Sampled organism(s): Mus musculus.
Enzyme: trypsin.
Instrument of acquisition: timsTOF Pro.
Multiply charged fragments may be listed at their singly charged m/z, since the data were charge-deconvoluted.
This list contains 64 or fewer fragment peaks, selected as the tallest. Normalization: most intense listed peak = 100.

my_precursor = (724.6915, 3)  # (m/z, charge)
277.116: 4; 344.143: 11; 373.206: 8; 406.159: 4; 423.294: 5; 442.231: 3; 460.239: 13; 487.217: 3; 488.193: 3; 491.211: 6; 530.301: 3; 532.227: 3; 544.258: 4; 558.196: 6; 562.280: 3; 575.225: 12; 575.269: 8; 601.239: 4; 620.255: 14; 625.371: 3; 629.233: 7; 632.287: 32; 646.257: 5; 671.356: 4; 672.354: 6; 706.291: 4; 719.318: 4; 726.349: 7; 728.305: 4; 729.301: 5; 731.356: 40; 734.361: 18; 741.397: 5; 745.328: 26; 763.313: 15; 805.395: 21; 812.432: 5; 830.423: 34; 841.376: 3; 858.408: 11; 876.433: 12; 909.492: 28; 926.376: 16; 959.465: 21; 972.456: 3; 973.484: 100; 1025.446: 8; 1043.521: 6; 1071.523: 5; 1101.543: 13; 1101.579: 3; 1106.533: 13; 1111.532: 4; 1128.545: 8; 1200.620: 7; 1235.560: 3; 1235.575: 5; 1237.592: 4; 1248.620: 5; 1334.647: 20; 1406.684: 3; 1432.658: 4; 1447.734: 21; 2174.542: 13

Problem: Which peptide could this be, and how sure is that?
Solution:
1. SNC[+57.0215]NVAVINVGAPAAGM[+15.9949]NAAVR, probability 99%

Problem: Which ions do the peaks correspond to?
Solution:
- y10, 973.484
- y10-CH4SO, 909.492
- b7, 745.328
- y8, 805.395
- y7, 734.361
- y12, 1101.543
- y9, 876.433
- b5, 575.225
- b8, 858.408
- b11, 1128.545
- b6-NH3, 629.233
- y13, 1200.620
- a10, 1043.521
- b5-NH3, 558.196
- y9-CH4SO, 812.432
- b10, 1071.523
- b6, 646.257
- y8-CH4SO, 741.397
- b7-NH3, 728.305
- b11-NH3, 1111.532
- b8-NH3, 841.376
- b9, 972.456
- y5, 530.301
- int NC[+57.0215]NV, 488.193

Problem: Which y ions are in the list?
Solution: y5, y7, y8, y9, y10, y12 and y13.

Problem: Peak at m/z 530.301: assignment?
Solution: For m/z 530.301, the assignment is y5: the last 5 residues (NAAVR), charge 1+.